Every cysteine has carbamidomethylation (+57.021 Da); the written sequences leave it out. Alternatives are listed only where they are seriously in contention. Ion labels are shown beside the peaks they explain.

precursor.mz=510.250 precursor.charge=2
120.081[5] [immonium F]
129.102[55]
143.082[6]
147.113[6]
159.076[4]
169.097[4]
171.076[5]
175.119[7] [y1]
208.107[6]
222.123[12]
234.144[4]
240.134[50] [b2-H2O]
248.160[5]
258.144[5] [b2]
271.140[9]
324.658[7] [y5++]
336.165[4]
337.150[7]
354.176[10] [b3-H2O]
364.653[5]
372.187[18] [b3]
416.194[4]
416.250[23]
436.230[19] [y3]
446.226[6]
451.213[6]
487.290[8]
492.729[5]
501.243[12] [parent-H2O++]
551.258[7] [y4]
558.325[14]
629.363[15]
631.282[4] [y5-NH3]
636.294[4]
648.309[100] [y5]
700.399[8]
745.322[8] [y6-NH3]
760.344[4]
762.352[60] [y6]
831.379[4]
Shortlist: {"EKNPDNFR": "99%"}
Modifications: none
Elemental formula: C43H66N14O15
Monoisotopic mass: 1018.4832 Da
Cleavages seen: 5 of 7
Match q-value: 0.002

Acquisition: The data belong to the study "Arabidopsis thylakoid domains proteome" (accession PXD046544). Organism of origin: Arabidopsis thaliana. Sample details: strain: Col-0; genotype: wild type; material: thylakoid stroma lamellae fraction. Cleaved with trypsin. MS instrument: Q Exactive | fragmentation: HCD.